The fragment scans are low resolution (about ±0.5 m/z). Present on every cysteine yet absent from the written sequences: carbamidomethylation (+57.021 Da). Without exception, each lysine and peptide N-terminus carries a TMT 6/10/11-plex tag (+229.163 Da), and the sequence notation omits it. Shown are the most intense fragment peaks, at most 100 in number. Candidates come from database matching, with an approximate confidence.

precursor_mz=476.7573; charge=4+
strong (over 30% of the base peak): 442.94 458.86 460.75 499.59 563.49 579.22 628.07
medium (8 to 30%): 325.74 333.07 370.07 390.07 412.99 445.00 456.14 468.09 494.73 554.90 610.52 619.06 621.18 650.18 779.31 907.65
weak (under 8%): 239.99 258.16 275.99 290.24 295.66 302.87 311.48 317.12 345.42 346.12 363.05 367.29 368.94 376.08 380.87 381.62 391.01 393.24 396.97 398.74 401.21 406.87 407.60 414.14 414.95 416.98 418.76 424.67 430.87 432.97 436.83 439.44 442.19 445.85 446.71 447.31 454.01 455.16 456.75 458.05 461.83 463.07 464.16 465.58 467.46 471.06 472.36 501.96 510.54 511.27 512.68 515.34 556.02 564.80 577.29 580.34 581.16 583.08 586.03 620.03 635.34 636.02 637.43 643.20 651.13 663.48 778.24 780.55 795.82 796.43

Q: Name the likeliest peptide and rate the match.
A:
1. SM(ox)DAEQLGHASKR - almost certain, 99%

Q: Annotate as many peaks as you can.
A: 325.74 b4^2; 442.94 y6^2; 464.16 b2; 499.59 y7^2; 563.49 y8^2; 579.22 b3; 580.34 b3 iso1; 628.07 y9^2; 650.18 b4; 651.13 b4 iso1; 779.31 b5

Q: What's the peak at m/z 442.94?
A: m/z 442.94 = y6^2; the last 6 residues (GHASKR), charge 2+.

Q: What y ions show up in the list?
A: y6, y7, y8 and y9.

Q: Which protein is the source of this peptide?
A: Ribonuclease P/MRP protein subunit RPP1 (RPP1, P38786), residues 278 to 290.

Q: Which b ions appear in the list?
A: b2, b3, b4 and b5.